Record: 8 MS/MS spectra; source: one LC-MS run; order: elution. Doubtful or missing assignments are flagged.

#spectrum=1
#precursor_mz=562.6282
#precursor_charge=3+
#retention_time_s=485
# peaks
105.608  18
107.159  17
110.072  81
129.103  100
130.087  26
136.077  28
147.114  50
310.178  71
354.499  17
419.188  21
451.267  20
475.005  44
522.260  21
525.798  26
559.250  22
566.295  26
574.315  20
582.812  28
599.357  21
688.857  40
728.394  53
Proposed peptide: RLDTLEHGKNPDYK
Certainty: highly likely
Alternatives: -
Mods: none; Monoisotopic mass: 1684.8533 Da; Residues the ladder does not order: R1-L5, H7-K9, P11-D12
Interpreted peaks:
H immonium: 110.072
y1-H2O: 129.103
y1-NH3: 130.087
Y immonium: 136.077
y1: 147.114
y2: 310.178
y4: 522.260
b9^2: 525.798
b10^2: 582.812
b5: 599.357
b12^2: 688.857
b6: 728.394

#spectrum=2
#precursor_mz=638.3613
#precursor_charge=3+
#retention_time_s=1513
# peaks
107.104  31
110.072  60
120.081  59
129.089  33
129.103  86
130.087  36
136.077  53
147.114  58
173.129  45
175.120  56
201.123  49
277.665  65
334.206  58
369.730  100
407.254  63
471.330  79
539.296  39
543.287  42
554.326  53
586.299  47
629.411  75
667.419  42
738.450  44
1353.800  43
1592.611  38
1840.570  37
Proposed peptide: RLHFLASSGDSISAPVKK
Certainty: highly likely
Alternatives: -
Mods: none; Monoisotopic mass: 1912.0530 Da; Residues the ladder does not order: R1-H3, S7-S11, S13-A14, P15-K17
Interpreted peaks:
H immonium: 110.072
F immonium: 120.081
y1-H2O: 129.103
y1-NH3: 130.087
y1: 147.114
int SI-CO: 173.129
int SI: 201.123
b4^2: 277.665
b5^2: 334.206
b6^2: 369.730
b3: 407.254
y4: 471.330
b4: 554.326
b11^2: 586.299
y6: 629.411
b5: 667.419
b6: 738.450

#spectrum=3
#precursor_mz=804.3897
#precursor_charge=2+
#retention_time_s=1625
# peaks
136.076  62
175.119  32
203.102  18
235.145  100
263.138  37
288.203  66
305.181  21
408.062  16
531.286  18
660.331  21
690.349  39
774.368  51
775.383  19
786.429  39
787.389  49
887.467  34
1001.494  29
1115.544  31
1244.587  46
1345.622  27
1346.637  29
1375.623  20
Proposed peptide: YVTENNLNEQDIR
Certainty: almost certain
Alternatives: -
Mods: none; Monoisotopic mass: 1606.7587 Da; Residues the ladder does not order: Y1-V2, Q10-D11
Interpreted peaks:
Y immonium: 136.076
y1: 175.119
a2: 235.145
b2: 263.138
y2: 288.203
y4: 531.286
y5: 660.331
y6: 774.368
y7: 887.467
y8: 1001.494
y9: 1115.544
y10: 1244.587
y11: 1345.622
y11 isotope: 1346.637

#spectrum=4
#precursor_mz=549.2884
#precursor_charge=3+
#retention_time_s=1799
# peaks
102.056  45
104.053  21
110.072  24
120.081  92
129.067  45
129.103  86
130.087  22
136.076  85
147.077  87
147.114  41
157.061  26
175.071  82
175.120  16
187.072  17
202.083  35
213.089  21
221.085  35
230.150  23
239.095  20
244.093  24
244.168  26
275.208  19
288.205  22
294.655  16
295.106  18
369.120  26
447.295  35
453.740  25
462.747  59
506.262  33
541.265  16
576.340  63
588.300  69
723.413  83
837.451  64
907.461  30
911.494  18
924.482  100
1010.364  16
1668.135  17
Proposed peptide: KLITNPDEFPDGATK
Certainty: about even
Alternatives: -
Interpreted peaks:
E immonium: 102.056
F immonium: 120.081
y1-H2O: 129.103
y1-NH3: 130.087
y1: 147.114
y2-H2O: 230.150
y6^2: 294.655
y6: 588.300
b8: 911.494

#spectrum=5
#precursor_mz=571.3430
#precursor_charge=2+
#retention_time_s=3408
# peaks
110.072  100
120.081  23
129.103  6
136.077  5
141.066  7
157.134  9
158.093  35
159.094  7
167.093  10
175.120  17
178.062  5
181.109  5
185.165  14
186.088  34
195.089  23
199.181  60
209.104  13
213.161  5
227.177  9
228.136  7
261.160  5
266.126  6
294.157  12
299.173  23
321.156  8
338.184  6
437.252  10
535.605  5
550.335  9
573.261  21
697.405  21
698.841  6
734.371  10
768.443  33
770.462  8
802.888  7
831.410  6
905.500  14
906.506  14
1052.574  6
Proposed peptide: IVNVGVLWNK
Certainty: about even
Alternatives: -
Interpreted peaks:
y1-H2O: 129.103
W immonium: 159.094
a2: 185.165
b2: 213.161
y2: 261.160
Likely also present: LINAIVGHAGDGNFHAFIVYR/4 at m/z 571.81, with y1 175.120, b2 227.177, y2 338.184, y3 437.252, y4 550.335, y5 697.405, y6 768.443, y7 905.500, y8 1052.574

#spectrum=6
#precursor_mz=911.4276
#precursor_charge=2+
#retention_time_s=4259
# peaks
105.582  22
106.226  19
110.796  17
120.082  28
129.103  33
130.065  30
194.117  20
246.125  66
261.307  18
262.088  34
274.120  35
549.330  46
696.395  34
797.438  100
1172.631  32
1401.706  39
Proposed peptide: SWM[Oxidation]NDDFITFSTTIK
Certainty: highly likely
Alternatives: -
Mods: oxidation on M3; Monoisotopic mass: 1820.8291 Da; Residues the ladder does not order: S1-W2, N4-D5, D6-I8, S11-K15
Interpreted peaks:
F immonium: 120.082
y1-H2O: 129.103
a2: 246.125
int M[Oxidation]N: 262.088
b2: 274.120
y5: 549.330
y6: 696.395
y7: 797.438
y10: 1172.631
y12: 1401.706

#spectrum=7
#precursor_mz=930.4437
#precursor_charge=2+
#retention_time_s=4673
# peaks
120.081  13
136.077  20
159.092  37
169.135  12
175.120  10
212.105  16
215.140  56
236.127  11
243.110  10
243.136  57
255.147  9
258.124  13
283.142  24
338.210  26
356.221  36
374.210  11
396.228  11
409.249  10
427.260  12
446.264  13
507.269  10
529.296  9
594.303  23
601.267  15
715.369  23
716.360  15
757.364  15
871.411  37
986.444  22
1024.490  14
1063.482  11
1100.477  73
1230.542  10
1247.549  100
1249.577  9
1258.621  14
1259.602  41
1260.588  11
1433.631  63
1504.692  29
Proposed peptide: EILAWFNDNYSGQFR
Certainty: almost certain
Alternatives: -
Mods: none; Monoisotopic mass: 1858.8638 Da; Residues the ladder does not order: E1-I2, G12-F14
Interpreted peaks:
F immonium: 120.081
Y immonium: 136.077
W immonium: 159.092
y1: 175.120
a2: 215.140
b2: 243.136
int AW: 258.124
b3-H2O: 338.210
b3: 356.221
b4-H2O: 409.249
b4: 427.260
y4: 507.269
y5: 594.303
y6: 757.364
y7: 871.411
y8: 986.444
y9: 1100.477
y10-NH3: 1230.542
y10: 1247.549
b10-NH3: 1249.577
y11: 1433.631
y12: 1504.692

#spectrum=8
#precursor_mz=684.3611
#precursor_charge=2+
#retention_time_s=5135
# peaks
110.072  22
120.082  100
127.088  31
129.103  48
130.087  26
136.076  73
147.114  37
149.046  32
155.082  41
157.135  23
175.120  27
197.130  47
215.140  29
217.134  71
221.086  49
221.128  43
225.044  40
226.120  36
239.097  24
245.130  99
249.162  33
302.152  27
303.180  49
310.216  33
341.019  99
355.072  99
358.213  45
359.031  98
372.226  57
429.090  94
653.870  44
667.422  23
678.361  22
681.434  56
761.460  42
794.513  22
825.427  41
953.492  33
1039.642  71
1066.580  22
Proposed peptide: GPFLQFFLDQR
Certainty: almost certain
Alternatives: -
Mods: none; Monoisotopic mass: 1366.7034 Da; Residues the ladder does not order: G1-P2, F7-D9
Interpreted peaks:
F immonium: 120.082
a2: 127.088
b2: 155.082
y1: 175.120
b3: 302.152
y2: 303.180
int PFL: 358.213
y5: 678.361
y6: 825.427
y7: 953.492
y8: 1066.580

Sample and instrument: The biological material was derived from Saccharomyces cerevisiae. Recorded for this sample: material: mitochondria; genotype: wild type; method: Orbitrap Exploris 480, DDA positive mode. The proteins had been digested by trypsin. Fragmentation: HCD.